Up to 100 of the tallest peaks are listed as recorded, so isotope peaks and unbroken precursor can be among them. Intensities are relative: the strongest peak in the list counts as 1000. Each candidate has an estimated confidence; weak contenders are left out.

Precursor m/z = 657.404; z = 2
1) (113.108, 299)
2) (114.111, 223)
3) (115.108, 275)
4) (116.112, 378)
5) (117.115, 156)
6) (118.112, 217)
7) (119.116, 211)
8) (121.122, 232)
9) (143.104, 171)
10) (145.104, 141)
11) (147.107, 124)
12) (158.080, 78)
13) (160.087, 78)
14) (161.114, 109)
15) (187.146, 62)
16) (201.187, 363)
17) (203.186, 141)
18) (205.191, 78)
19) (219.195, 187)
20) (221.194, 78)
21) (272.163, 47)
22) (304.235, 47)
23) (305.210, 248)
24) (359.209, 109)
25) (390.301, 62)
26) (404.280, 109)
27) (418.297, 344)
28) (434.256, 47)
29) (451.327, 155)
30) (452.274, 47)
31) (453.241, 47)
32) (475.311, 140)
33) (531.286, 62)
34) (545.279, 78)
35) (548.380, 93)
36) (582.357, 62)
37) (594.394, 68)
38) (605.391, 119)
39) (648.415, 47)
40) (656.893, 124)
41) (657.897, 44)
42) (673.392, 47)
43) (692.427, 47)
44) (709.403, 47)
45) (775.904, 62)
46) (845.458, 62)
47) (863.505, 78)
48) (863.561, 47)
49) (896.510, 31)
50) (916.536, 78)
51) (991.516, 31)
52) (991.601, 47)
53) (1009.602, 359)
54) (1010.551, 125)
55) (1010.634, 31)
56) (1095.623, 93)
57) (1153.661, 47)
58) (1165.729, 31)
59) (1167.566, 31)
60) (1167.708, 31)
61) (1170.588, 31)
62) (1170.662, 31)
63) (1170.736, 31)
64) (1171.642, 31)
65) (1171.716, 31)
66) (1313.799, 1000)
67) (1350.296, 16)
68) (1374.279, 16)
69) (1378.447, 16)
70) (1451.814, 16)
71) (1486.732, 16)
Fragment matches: 451.327 [y1+], 548.380 [y2+], 605.391 [y3+], 692.427 [y4+], 896.510 [y6+], 418.297 [b1+], 475.311 [b2+], 863.505 [b6+], 390.301 [a1+], 594.394 [a3+], 1313.799 [precursor+], 113.108 [tag reporter], 114.111 [tag reporter], 115.108 [tag reporter], 116.112 [tag reporter], 117.115 [tag reporter], 118.112 [tag reporter], 119.116 [tag reporter], 121.122 [tag reporter]
Call: [+304.2054]-IGFSGPK[+304.2054]
Assignment confidence: 0.98
Mods: an iTRAQ 8-plex tag on the N-terminus and an iTRAQ 8-plex tag on K7
Elemental formula: C47[13C]14H100N14[15N]2O15
Matched intensity: 50%
Backbone bonds with an ion: 6 of 6
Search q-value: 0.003
Protein match: Neuroblast differentiation-associated protein AHNAK (AHNAK, Q09666)
Residues: 4930-4936
Taxon: Homo sapiens
Residues whose order the peaks leave open: none

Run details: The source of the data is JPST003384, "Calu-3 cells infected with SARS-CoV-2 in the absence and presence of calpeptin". Species of origin: Homo sapiens. Cell lysate proteins digested and fractionated (apparently cation exchange, CEX fractions); 85 min LC gradient on a TripleTOF 5600. Sample details: strain: Calu-3; material: cells. The digest was prepared with trypsin. For these measurements the instrument was TripleTOF 5600.